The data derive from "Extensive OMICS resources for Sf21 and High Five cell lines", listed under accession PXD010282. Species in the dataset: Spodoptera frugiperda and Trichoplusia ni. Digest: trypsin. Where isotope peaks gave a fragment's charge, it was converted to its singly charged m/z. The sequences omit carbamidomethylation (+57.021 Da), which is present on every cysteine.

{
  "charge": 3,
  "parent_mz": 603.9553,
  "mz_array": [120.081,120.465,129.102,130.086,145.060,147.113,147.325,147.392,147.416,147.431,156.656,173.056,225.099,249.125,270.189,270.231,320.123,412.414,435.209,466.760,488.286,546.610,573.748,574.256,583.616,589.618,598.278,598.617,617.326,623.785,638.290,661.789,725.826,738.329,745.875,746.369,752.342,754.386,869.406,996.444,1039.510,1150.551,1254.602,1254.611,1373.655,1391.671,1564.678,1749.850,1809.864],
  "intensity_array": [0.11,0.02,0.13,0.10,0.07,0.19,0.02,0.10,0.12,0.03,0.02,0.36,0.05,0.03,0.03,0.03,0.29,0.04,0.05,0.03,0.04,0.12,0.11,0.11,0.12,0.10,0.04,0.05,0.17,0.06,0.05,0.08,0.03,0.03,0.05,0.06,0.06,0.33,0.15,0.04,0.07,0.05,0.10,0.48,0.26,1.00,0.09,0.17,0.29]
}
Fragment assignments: y1 at 147.113; y4 at 488.286; y5 at 617.326; y6 at 754.386; y7 at 869.406; y7(2+) at 435.209; y9 at 1039.510; y11 at 1254.611; y12 at 1391.671; y13(2+) at 745.875; y14(3+) at 546.610; b1 at 173.056; b2 at 320.123; b11(2+) at 661.789; b12(2+) at 725.826; b13 at 1564.678; y1-H2O at 129.102; y1-NH3 at 130.086; y10-NH3 at 1150.551; y12-H2O at 1373.655; a1 at 145.060; p-NH3(3+) at 598.278; p at 1809.864; int. HS at 225.099; Imm-F at 120.081; p-NH3(3+) M+1 at 598.617
Assignment: [Carbamyl]-EFVHSQGLDHEQNVK
ID confidence: 0.90
Runners-up: none
Mods: carbamylation on the N-terminus; Molecular formula: C77H116N24O27; Theoretical neutral mass: 1808.8442 Da; Precursor error: -0.1 ppm; Precursor neutral mass: 1808.844 Da